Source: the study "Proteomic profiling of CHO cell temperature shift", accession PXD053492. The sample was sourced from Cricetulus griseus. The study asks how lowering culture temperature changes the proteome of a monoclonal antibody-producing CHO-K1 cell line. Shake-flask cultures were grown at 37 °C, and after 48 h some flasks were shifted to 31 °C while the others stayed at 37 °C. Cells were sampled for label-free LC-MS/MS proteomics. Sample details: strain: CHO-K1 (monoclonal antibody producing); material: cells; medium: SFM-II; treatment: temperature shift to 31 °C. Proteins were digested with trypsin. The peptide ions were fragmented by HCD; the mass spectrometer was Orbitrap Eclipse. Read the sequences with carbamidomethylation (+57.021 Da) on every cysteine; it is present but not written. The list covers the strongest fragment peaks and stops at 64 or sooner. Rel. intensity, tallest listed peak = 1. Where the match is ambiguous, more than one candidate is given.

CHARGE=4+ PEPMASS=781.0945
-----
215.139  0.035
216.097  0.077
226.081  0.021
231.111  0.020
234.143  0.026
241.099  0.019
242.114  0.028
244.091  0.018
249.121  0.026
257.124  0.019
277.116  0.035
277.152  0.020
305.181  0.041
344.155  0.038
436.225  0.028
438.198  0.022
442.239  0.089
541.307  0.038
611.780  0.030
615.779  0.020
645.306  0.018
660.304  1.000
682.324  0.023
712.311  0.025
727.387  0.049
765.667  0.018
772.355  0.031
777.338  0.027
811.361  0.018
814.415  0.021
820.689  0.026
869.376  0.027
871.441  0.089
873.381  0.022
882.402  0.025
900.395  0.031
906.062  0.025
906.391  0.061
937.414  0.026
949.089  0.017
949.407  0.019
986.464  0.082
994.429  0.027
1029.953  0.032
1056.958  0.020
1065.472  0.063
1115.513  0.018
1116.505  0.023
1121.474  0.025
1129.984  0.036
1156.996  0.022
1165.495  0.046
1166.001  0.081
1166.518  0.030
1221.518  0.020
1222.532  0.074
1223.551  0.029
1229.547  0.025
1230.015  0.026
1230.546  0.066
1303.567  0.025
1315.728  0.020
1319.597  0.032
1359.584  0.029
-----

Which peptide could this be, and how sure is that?
#1 ATSQQFEAEAADEKDAAENEDGSWVHASK | 0.99

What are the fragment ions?
  234.143 y2
  242.114 b3-H2O
  305.181 y3
  344.155 SQQ internal
  436.225 y8++
  442.239 y4
  541.307 y5
  645.306 b6-H2O
  727.387 y6
  777.338 y22+++
  811.361 b15++
  814.415 y7
  869.376 y24+++
  871.441 y8
  873.381 b17-H2O++
  882.402 b17++
  986.464 y9
  994.429 y18++
  1029.953 y19++
  1056.958 y20-NH3++
  1065.472 y20++
  1115.513 y10
  1116.505 b11-H2O
  1121.474 y21-NH3++
  1129.984 y21++
  1156.996 y22-NH3++
  1165.495 y22++
  1166.001 y22++ isotope
  1221.518 y23-NH3++
  1229.547 y11
  1230.015 y23++
  1303.567 y24++